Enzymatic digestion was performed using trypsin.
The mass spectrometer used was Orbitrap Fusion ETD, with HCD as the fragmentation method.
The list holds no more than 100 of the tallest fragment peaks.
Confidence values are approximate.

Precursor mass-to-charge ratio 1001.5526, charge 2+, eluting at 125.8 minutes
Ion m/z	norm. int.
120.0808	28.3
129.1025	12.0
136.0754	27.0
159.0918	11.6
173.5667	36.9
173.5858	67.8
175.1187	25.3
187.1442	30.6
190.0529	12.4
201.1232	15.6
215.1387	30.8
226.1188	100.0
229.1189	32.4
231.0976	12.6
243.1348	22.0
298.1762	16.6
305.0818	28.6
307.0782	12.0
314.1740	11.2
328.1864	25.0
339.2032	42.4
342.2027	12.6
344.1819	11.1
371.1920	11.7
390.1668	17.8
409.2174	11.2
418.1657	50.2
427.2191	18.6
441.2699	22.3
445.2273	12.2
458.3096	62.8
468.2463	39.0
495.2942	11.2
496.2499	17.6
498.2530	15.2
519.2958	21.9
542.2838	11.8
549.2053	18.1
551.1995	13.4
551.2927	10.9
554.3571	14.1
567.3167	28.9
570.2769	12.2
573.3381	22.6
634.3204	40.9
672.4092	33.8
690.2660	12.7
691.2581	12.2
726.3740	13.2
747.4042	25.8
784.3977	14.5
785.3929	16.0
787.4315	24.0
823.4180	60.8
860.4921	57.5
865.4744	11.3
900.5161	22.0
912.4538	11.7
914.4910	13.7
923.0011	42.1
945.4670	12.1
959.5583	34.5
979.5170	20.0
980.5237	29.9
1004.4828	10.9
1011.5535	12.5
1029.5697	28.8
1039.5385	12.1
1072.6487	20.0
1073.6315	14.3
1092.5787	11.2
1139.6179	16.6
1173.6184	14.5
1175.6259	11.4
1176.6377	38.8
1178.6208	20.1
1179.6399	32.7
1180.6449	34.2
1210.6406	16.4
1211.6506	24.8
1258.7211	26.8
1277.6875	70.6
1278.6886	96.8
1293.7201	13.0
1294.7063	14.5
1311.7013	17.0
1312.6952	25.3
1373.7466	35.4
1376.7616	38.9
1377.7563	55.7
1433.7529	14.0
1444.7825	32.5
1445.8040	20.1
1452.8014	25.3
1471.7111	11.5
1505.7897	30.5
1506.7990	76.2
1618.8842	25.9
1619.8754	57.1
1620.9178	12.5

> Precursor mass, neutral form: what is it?
Computed: 2001.091 Da. Method: (m/z − 1.00728) × 2.

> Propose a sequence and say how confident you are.
TITELADWLVLIDQMLK
P(correct): 99%
Close rivals: -

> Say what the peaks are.
129.10 y1-18, 159.09 W immonium, 187.14 a2, 215.14 b2, 298.18 b3-18, 427.22 b4-18, 445.23 b4, 519.30 y4, 634.32 y5, 726.37 b7-18, 747.40 y6, 860.49 y7, 912.45 b8-18, 959.56 y8, 1072.65 y9, 1258.72 y10, 1373.75 y11, 1444.78 y12

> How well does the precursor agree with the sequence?
Referenced to the computed m/z of 1001.5501, the error is +2.5 ppm.